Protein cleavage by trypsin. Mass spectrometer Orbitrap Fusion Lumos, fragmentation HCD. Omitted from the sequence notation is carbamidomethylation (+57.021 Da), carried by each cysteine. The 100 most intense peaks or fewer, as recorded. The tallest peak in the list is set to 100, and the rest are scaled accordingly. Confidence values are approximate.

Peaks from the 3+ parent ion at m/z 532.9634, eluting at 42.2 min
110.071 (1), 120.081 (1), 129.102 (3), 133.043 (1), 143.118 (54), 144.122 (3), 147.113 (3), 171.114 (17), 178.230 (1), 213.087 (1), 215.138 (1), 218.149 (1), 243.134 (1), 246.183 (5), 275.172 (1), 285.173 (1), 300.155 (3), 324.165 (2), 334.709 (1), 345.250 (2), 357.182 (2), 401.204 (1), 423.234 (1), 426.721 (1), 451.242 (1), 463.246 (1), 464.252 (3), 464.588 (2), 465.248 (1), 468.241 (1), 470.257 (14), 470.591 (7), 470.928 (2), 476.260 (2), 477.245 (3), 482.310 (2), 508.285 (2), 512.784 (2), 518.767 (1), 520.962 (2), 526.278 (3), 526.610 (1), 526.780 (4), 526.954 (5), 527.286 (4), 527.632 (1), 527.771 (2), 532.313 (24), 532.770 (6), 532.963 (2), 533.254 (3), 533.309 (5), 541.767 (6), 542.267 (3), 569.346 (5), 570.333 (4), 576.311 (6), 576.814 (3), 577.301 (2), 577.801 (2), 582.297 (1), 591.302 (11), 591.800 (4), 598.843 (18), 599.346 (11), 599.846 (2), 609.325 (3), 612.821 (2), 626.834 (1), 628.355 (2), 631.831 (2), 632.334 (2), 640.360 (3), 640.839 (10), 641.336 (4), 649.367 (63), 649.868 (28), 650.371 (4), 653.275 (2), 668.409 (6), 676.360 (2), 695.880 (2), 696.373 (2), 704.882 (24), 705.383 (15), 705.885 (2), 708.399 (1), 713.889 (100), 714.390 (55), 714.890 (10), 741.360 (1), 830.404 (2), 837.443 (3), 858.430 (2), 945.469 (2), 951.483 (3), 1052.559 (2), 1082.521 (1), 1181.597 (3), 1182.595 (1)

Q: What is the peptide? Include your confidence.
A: GLETGSREVVSHVVK
Reliability: very strong

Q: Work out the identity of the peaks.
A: 110.07 immonium H, 129.10 y1-H2O, 143.12 a2, 144.12 a2 M+1, 147.11 y1, 171.11 b2, 215.14 internal-LE-CO, 243.13 internal-LE, 246.18 y2, 285.17 y5++, 300.16 b3, 324.17 internal-VSH, 334.71 y6++, 345.25 y3, 401.20 b4, 423.23 internal-VVSH, 476.26 y13+++, 482.31 y4, 526.95 parent-H2O+++, 527.29 parent-H2O+++ M+1, 532.96 parent+++, 569.35 y5, 570.33 y10++, 598.84 y11++, 599.35 y11++ M+1, 599.85 y11++ M+2, 640.36 y12-H2O++, 649.37 y12++, 649.87 y12++ M+1, 650.37 y12++ M+2, 668.41 y6, 676.36 b13++, 704.88 y13-H2O++, 705.38 y13-H2O++ M+1, 705.89 y13-H2O++ M+2, 713.89 y13++, 714.39 y13++ M+1, 714.89 y13++ M+2, 830.40 b8